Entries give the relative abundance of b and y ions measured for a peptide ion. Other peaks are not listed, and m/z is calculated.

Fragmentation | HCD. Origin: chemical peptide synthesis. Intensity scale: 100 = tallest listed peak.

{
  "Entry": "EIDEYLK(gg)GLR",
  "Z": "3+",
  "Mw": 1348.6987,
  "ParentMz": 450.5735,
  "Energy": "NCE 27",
  "data": [[175.119, 14, "y1"], [243.134, 3, "b2"], [288.203, 8, "y2"], [294.185, 66, "y4^2"], [345.224, 100, "y3"], [350.727, 34, "y5^2"], [358.161, 2, "b3"], [432.259, 27, "y6^2"], [487.203, 3, "b4"], [496.780, 3, "y7^2"], [554.293, 17, "y8^2"], [587.362, 43, "y4"], [700.446, 20, "y5"], [763.351, 3, "b6"], [863.510, 14, "y6"]]
}

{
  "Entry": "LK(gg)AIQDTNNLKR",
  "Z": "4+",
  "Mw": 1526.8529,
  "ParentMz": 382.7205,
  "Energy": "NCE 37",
  "data": [[175.119, 100, "y1"], [303.214, 37, "y2"], [322.696, 14, "y5^2"], [356.229, 14, "b2"], [373.219, 15, "y6^2"], [416.298, 35, "y3"], [427.266, 33, "b3"], [430.733, 10, "y7^2"], [530.341, 48, "y4"], [644.384, 44, "y5"], [745.432, 35, "y6"], [860.458, 14, "y7"], [988.517, 10, "y8"]]
}

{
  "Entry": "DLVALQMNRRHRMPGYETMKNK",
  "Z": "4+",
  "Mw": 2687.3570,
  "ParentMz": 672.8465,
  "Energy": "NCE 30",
  "data": [[147.113, 25, "y1"], [229.118, 25, "b2"], [261.156, 30, "y2"], [328.187, 5, "b3"], [690.016, 10, "b17^3"], [723.698, 10, "b18^3"], [767.378, 15, "b19^3"], [787.733, 25, "y19^3"], [810.077, 100, "b20^3"], [820.756, 20, "y20^3"], [848.091, 35, "b21^3"]]
}

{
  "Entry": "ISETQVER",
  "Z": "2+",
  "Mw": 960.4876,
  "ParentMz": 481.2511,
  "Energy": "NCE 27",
  "data": [[175.119, 5, "y1"], [201.123, 22, "b2"], [304.162, 7, "y2"], [316.672, 2, "y5^2"], [330.166, 1, "b3"], [403.230, 10, "y3"], [424.709, 3, "y7^2"], [431.214, 2, "b4"], [531.289, 14, "y4"], [632.336, 36, "y5"], [761.379, 57, "y6"], [848.411, 100, "y7"]]
}

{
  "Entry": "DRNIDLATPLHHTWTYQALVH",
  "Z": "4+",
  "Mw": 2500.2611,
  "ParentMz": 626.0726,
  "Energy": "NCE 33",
  "data": [[156.077, 100, "y1"], [255.145, 30, "y2"], [272.135, 2, "b2"], [307.648, 14, "b5^2"], [364.190, 6, "b6^2"], [365.698, 2, "y6^2"], [368.229, 8, "y3"], [386.178, 9, "b3"], [399.709, 5, "b7^2"], [439.266, 16, "y4"], [450.233, 9, "b8^2"], [499.262, 12, "b4"], [534.944, 5, "y13^3"], [567.325, 8, "y5"], [614.289, 84, "b5"], [623.831, 2, "b11^2"], [628.315, 3, "y10^2"], [688.341, 4, "b17^3"], [692.360, 3, "b12^2"], [696.844, 9, "y11^2"], [727.373, 43, "b6"], [730.388, 8, "y6"], [742.884, 4, "b13^2"], [753.386, 3, "y12^2"], [798.410, 34, "b7"], [801.912, 21, "y13^2"], [831.436, 6, "y7"], [852.436, 5, "y14^2"], [886.447, 1, "b15^2"], [887.955, 3, "y15^2"], [899.458, 6, "b8"], [1017.515, 2, "y8"], [1118.563, 3, "y9"], [1255.622, 2, "y10"]]
}

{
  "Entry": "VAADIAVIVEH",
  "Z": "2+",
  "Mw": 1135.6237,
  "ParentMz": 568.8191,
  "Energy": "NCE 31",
  "data": [[156.077, 48, "y1"], [171.113, 100, "b2"], [242.150, 18, "b3"], [285.119, 28, "y2"], [357.177, 41, "b4"], [384.188, 40, "y3"], [390.734, 2, "y7^2"], [470.261, 23, "b5"], [497.272, 32, "y4"], [541.298, 11, "b6"], [596.340, 30, "y5"], [640.366, 2, "b7"], [667.377, 60, "y6"], [753.451, 2, "b8"], [780.461, 15, "y7"], [895.488, 19, "y8"], [966.525, 33, "y9"], [981.562, 1, "b10"], [1037.563, 12, "y10"]]
}

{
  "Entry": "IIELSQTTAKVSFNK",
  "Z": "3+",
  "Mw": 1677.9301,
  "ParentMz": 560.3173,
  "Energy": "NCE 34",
  "data": [[147.113, 87, "y1"], [227.175, 85, "b2"], [261.156, 54, "y2"], [356.218, 32, "b3"], [408.224, 15, "y3"], [495.256, 75, "y4"], [562.309, 9, "y10^2"], [594.325, 43, "y5"], [605.825, 100, "y11^2"], [662.367, 37, "y12^2"], [722.420, 31, "y6"], [726.888, 61, "y13^2"], [783.430, 16, "y14^2"], [793.457, 53, "y7"], [894.504, 68, "y8"], [995.552, 91, "y9"], [1123.611, 17, "y10"], [1210.643, 31, "y11"]]
}